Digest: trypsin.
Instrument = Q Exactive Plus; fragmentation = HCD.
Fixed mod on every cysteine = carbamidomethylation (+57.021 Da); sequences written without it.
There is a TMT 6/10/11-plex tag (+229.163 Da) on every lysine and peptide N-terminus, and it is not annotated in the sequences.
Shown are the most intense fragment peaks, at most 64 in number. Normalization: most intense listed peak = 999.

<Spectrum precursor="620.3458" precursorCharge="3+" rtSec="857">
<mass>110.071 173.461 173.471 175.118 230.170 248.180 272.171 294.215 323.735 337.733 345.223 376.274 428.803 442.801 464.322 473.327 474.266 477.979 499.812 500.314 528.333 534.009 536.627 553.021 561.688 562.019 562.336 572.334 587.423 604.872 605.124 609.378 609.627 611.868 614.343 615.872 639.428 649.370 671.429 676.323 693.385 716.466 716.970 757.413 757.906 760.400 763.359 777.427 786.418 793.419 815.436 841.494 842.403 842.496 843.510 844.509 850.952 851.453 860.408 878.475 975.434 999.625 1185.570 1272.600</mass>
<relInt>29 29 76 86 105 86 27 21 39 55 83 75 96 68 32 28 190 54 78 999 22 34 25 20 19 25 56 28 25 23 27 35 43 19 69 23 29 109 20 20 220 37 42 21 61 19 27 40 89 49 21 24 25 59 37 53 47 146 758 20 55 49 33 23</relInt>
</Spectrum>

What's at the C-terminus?
Arginine [R].

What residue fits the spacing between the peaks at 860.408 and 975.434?
The gap amounts to 115.026; the matching residue is aspartate (D) at residue mass 115.027.

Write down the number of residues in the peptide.
Its length is 13 residues.

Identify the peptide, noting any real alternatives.
1) KSPIDPSSDEGIR: 0.99

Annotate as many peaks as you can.
m/z 175.12: y1
m/z 230.17: tag ion
m/z 294.22: b1++
m/z 337.73: b2++
m/z 345.22: y3
m/z 442.80: b4++
m/z 474.27: y4
m/z 500.31: b5++
m/z 587.42: b1
m/z 614.34: parent-H2O+++
m/z 676.32: y6
m/z 693.39: b9++
m/z 757.91: b10++
m/z 763.36: y7
m/z 786.42: b11++
m/z 842.40: y8-H2O
m/z 860.41: y8
m/z 975.43: y9
m/z 999.63: b5
m/z 1185.57: y11
m/z 1272.60: y12